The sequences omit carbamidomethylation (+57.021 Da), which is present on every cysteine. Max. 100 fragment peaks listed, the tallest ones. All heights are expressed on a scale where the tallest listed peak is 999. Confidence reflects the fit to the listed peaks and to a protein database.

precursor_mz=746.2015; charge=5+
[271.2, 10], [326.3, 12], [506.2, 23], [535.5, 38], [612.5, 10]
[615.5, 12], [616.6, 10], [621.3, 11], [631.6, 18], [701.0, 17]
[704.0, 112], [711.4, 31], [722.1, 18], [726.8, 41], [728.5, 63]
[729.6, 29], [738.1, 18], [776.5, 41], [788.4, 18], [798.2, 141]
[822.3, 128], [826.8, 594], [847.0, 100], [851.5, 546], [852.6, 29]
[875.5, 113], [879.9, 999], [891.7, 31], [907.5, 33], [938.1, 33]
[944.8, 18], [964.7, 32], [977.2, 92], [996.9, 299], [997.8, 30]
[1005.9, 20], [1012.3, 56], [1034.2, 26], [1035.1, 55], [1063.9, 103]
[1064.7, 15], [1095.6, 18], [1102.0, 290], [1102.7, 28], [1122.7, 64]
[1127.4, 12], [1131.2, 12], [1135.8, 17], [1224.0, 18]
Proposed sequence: VILVNSNPATIMTDKEIADKVYIEPLTHDFIAR, fairly high, 90%
Modifications: none
Elemental formula: C168H272N42O51S
Calculated mass: 3725.9702 Da
Mass error: +0.2 ppm
Intensity explained: 30%
Measured neutral mass: 3725.971 Da
Order taken from the database: V1-V4, S6-N7, P8-I11, M12-D19, K20-E24, P25-D29, F30-R33
Peak annotations: 506.2 = y(4), 535.5 = y(9)^2, 851.5 = y(14)^2, 996.9 = y(26)^3, 1063.9 = y(28)^3, 1102.0 = y(29)^3, 1122.7 = b(11)

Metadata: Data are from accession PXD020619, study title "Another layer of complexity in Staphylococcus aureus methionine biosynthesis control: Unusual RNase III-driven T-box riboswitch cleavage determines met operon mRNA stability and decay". Organism(s): Staphylococcus aureus subsp. aureus str. Newman. Proteins were subjected to digestion with trypsin. Fragment masses are of low resolution, good to about 0.5 m/z.